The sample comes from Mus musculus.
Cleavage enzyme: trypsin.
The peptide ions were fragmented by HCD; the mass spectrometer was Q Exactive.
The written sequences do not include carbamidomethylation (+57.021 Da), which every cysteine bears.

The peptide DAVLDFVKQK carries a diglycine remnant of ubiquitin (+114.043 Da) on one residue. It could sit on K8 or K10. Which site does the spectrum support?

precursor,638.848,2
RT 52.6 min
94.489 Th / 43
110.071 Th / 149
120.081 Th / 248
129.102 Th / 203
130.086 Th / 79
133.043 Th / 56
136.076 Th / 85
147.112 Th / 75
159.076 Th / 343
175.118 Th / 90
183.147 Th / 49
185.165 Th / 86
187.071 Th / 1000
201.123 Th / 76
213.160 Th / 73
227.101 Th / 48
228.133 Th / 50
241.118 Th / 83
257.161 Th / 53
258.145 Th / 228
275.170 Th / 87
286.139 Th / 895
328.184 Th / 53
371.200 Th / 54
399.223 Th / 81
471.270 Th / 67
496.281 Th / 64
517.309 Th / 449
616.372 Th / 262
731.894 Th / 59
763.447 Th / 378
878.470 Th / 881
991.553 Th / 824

y1 at 147.112 and y2 at 275.170: consistent with K8, not with K10. The location is K8: DAVLDFVK[GG]QK.

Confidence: 99%
Fragment annotation: 120.08: Imm-F; 129.10: y1-H2O; 130.09: y1-NH3; 147.11: y1; 159.08: a2; 185.17: int VL-CO; 187.07: b2; 213.16: int VL; 257.16: y2-H2O; 258.15: a3; 275.17: y2; 286.14: b3; 328.18: int VLD; 371.20: int K[GG]Q; 399.22: b4; 496.28: y7++; 517.31: y3; 616.37: y4; 763.45: y5; 878.47: y6; 991.55: y7